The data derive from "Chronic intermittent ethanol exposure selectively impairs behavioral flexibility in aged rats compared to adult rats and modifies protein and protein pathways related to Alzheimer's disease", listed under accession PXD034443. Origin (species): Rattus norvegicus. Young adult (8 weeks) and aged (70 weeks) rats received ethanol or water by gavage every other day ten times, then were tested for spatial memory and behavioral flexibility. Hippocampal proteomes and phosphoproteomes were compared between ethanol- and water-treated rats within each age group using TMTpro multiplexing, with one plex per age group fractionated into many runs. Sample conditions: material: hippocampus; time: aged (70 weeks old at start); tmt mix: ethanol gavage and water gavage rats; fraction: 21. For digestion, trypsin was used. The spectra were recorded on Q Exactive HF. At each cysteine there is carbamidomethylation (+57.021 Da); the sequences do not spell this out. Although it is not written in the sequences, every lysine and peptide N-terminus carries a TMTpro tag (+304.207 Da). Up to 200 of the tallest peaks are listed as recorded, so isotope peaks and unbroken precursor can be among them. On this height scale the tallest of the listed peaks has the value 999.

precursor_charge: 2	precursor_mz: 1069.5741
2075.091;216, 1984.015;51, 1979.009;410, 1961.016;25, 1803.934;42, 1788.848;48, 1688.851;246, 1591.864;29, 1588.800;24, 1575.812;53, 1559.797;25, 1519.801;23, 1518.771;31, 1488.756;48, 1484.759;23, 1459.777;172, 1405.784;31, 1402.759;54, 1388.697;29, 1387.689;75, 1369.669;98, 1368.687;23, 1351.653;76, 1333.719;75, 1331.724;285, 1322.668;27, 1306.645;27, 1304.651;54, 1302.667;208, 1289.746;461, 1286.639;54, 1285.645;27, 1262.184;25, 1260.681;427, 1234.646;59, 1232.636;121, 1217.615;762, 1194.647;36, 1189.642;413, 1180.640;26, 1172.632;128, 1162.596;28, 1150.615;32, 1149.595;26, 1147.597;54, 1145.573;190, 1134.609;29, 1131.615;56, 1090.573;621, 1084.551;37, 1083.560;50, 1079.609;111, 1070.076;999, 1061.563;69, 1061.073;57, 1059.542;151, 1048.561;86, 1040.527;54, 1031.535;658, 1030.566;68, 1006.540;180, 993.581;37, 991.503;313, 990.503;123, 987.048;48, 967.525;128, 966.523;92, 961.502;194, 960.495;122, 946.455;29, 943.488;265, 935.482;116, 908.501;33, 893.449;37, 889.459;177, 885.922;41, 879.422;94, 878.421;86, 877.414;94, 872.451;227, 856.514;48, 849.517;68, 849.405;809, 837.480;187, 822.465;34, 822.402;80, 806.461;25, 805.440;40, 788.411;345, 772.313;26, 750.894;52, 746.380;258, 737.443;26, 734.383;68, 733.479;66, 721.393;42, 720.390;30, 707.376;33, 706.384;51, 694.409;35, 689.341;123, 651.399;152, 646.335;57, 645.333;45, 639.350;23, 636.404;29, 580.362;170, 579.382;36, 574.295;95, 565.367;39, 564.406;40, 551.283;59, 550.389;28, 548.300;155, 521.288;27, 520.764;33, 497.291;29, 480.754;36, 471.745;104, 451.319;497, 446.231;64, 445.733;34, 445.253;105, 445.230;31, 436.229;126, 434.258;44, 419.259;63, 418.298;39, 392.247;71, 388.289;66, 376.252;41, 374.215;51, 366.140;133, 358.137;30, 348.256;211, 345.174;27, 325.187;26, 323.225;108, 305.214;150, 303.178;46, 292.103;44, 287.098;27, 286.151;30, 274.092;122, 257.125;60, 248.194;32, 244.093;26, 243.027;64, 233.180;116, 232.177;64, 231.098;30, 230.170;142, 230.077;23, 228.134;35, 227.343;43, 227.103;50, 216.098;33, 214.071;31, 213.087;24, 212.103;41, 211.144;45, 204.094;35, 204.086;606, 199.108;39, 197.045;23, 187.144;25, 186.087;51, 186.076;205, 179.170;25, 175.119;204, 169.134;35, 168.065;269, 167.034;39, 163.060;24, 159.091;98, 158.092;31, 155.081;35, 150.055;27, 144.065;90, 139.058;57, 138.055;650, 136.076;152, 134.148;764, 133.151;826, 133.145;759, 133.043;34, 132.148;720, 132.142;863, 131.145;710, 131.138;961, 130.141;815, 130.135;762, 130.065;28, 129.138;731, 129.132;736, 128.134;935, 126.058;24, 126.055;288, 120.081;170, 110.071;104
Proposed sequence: NEWDPIIEWAEK (confidence 99%)
Modified residues: only the fixed ones
Elemental formula: C87[13C]14H150N18[15N]4O28
Calculated monoisotopic mass: 2137.1341 Da
Precursor error: -0.2 ppm
Explained intensity: 43%
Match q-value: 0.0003
Precursor neutral mass: 2137.134 Da
Interpreted peaks:
  451.319 y1+
  580.362 y2+
  651.399 y3+
  837.480 y4+
  966.523 y5+
  1079.609 y6+
  1289.746 y8+
  419.259 b1+
  548.300 b2+
  734.383 b3+
  849.405 b4+
  946.455 b5+
  1059.542 b6+
  1172.632 b7+
  706.384 a3+
  1061.073 precursor-NH3++
  159.091 W immonium
  305.214 intact tag
  128.134 reporter ion
  129.132 reporter ion
  129.138 reporter ion
  130.135 reporter ion
  130.141 reporter ion
  131.138 reporter ion
  131.145 reporter ion
  132.142 reporter ion
  132.148 reporter ion
  133.145 reporter ion
  133.151 reporter ion
  134.148 reporter ion